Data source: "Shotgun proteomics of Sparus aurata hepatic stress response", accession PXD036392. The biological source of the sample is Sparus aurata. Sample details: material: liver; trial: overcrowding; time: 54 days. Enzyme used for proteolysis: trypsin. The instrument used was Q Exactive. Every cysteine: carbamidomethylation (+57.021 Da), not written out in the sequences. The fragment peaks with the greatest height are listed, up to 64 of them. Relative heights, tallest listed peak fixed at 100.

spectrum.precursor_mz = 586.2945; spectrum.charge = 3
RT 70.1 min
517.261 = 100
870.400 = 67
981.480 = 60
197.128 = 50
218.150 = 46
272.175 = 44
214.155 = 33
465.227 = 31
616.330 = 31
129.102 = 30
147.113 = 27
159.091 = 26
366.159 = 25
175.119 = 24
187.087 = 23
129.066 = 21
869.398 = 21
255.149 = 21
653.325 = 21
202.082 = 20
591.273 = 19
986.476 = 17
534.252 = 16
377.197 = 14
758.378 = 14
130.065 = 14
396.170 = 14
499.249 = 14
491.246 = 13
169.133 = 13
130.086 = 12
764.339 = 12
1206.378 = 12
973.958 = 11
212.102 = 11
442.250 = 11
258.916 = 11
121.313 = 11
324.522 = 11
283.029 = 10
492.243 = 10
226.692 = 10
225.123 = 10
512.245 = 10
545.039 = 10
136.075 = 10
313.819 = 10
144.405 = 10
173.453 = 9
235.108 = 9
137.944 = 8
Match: QLSNSFVPMHVPSDAK
Confidence in the match: 0.90
Not ruled out: -
Molecular formula: C77H121N21O24S
Calculated monoisotopic mass: 1755.8614 Da
Error: +0.2 ppm
Intensity explained: 44%
Backbone bonds with an ion: 6 of 15
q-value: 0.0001
Neutral mass: 1755.862 Da
Residues the ladder does not order: Q1-V7, P8-M9, P12-D14
Peak labels:
- y1-H2O, 129.102
- y1-NH3, 130.086
- y1, 147.113
- a2, 214.155
- y2, 218.150
- b2-NH3, 225.123
- int. PMH, 366.159
- y7++, 377.197
- int. VPMH, 465.227
- y9++, 491.246
- y5-H2O, 499.249
- b5-H2O, 512.245
- y5, 517.261
- y6, 616.330
- y9, 981.480
- b9-H2O, 986.476